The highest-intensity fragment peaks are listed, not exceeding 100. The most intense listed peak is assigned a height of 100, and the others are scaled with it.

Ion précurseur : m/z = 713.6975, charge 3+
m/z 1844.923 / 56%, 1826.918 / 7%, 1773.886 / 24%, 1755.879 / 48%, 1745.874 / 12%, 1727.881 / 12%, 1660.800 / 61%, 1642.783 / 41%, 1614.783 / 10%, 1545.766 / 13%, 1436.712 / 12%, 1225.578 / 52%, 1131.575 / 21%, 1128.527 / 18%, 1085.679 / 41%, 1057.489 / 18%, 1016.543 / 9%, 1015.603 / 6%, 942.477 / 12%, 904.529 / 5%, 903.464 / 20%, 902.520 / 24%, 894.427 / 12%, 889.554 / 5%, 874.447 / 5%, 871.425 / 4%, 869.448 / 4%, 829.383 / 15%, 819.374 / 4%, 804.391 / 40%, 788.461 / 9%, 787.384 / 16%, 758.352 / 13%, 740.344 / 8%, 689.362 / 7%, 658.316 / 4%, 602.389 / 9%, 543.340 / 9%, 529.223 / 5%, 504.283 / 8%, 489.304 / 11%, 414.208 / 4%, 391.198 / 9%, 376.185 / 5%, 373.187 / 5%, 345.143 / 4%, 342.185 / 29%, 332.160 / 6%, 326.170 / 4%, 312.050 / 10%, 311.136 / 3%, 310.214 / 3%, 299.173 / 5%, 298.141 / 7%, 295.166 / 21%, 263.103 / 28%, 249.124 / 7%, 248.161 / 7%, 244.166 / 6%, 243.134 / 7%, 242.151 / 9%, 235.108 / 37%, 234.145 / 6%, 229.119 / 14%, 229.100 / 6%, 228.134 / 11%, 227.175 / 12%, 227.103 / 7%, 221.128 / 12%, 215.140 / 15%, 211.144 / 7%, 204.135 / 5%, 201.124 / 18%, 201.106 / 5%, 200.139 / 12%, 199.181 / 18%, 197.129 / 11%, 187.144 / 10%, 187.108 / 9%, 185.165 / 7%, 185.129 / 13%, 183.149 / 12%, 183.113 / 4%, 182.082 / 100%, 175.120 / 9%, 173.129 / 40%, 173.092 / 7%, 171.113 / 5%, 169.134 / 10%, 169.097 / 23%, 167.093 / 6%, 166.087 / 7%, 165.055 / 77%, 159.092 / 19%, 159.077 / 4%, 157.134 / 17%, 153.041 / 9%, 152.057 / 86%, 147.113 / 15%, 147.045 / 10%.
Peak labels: 182.082: y1 +Y; 295.166: y2 +L; 391.198: b3 +KFD; 504.283: b4 +L; 689.362: b6 +GQ; 804.391: b7 +D; 903.464: b8 +V; 1016.543: b9 +I; 1131.575: b10 +D; 1436.712: b13 +FTG; 787.384: b14 2+ +H; 1660.800: b15 +S; 1773.886: b16 +L; 1844.923: b17 +A; 373.187: b3-H2O; 1642.783: b15-H2O; 1755.879: b16-H2O; 1826.918: b17-H2O; 299.173: internal LGQ; 376.185: internal FDL
Candidates, best first:
- KFDLGQDVIDFTGHSLALY 99%
Calculated mass: 2138.0684 Da; Error: +1.1 ppm; Backbone bonds with an ion: 13 of 18; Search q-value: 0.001; Protein's organism: Mus musculus; Neutral mass: 2138.071 Da; Peptide ends: one end was not made by the enzyme; Order not shown by the fragments: K1-D3, G5-Q6, F11-G13

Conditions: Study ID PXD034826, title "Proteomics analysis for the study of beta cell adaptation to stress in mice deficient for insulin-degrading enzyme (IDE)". The sample originates from Mus musculus. Experimental condition: strain: NOD; material: pancreatic islets. The proteins underwent trypsin digestion. MS/MS acquired on timsTOF. Processing: isotope clusters collapsed and converted to charge 1; other peaks left as measured.